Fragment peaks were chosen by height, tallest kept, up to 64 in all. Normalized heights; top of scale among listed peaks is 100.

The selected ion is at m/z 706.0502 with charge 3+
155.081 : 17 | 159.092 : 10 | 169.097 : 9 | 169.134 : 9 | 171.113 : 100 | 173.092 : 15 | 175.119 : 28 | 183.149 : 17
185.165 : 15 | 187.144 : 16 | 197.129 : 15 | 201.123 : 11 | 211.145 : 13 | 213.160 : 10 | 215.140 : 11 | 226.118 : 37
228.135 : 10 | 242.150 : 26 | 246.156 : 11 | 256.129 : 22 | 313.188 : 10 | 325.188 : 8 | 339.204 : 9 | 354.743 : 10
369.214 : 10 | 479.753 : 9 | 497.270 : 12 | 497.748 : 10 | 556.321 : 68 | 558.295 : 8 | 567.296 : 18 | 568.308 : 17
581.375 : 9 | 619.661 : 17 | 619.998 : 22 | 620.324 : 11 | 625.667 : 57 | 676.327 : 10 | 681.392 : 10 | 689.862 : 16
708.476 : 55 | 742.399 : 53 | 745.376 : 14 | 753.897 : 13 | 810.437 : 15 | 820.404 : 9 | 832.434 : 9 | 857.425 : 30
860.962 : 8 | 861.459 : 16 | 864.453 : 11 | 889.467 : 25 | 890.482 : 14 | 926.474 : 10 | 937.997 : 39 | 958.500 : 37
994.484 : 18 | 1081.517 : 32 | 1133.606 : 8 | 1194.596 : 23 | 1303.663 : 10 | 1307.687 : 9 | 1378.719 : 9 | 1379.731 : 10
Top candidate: GLAPGTLQALLSHDWPGNIR (secure, 99%)
Mods: none
Elemental formula: C95H150N28O27
Precursor error: +3.0 ppm
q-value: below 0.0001
From protein: Sigma-54 dependent DNA-binding response regulator (MXAN_4240, Q1D4K8)
Precursor neutral mass: 2115.129 Da
Residues whose order the peaks leave open: G1-L2, P16-I19
Annotated peaks: int PG (155.081); Imm-W (159.092); int AP (169.097); b_2 (171.113); y_1 (175.119); int TL-CO (187.144); int TL-H2O (197.129); int LS (201.123); int TL (215.140); int APG (226.118); int NI (228.135); b_3 (242.150); int PGT (256.129); int LQA (313.188); b_4 (339.204); int PGTL (369.214); b_6 (497.270); y_8^2 (497.748); y_5 (556.321); int PGTLQA (568.308); y_17^3 (625.667); y_12^2 (689.862); y_6 (742.399); y_13-NH3^2 (745.376); y_13^2 (753.897); y_14^2 (810.437); y_7 (857.425); y_15^2 (860.962); y_15^2 isotope (861.459); y_16^2 (889.467); y_17^2 (937.997); y_8 (994.484); y_9 (1081.517); y_10 (1194.596); y_11 (1307.687); y_12 (1378.719); y_12 isotope (1379.731)

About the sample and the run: Sampled organism(s): Myxococcus xanthus DK 1622. Proteolysis was carried out with trypsin. The instrument in this experiment was Q Exactive.